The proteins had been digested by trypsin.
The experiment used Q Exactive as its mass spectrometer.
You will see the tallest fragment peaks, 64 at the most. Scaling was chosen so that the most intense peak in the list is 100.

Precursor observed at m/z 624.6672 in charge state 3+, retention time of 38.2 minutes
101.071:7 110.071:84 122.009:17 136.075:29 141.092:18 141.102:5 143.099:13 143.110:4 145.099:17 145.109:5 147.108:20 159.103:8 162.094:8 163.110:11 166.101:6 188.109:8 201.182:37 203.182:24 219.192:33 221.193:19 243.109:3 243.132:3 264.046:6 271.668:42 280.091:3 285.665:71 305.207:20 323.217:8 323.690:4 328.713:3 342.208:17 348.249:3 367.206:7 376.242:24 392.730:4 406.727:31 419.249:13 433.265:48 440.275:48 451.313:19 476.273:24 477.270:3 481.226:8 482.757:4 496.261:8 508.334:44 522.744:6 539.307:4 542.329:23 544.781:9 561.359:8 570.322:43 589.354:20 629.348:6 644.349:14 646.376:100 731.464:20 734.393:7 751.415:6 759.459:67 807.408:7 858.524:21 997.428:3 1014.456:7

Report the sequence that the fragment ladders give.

Given a precursor m/z of 624.6672 and a charge of 3+, the neutral mass equals 1870.980 Da.

y ions read from the C-terminal end; the starting point is water plus a proton (19.018):
y1 451.313: +432.295 = K(+304.21)
y2 508.334: +57.021 = G
y4 751.415: +243.081 = a gap, perhaps D + Q, or E + N, or G + W
y6 1014.456: +263.041 = a gap, perhaps C(+45.99) + N
The gap from the last y ion to the whole peptide (MH+) is 857.53, which corresponds to an open gap

Starting from a proton (1.007), the b series reads from the N-terminus:
b1 419.249: +418.242 = N with the terminal +304.21
b2 476.273: +57.024 = G
b3 589.354: +113.081 = L/I
b4 646.376: +57.022 = G
b5 759.459: +113.083 = L/I
b6 858.524: +99.065 = V

Result: (itraq8)-NGLGLV{263.041}{243.081}GK(itraq8), incomplete where a mass is shown. L = Leu or Ile.

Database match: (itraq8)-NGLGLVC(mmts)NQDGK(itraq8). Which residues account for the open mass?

The gap of 263.041 is C(mmts)N, calculated 263.040.
The gap of 243.081 is QD, calculated 243.086.
Its calculated mass is 1870.985 Da, and the precursor gives 1870.980.

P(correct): 0.99
Fragment matches: {"imm Q": 101.07, "intact tag": 305.21, "y4-H2O(2+)": 367.21, "b1": 419.25, "y1": 451.31, "b2": 476.27, "y2": 508.33, "a3": 561.36, "b3": 589.35, "b4-NH3": 629.35, "b4": 646.38, "a5": 731.46, "y4-NH3": 734.39, "y4": 751.42, "b5": 759.46, "b6": 858.52, "y6-NH3": 997.43, "y6": 1014.46}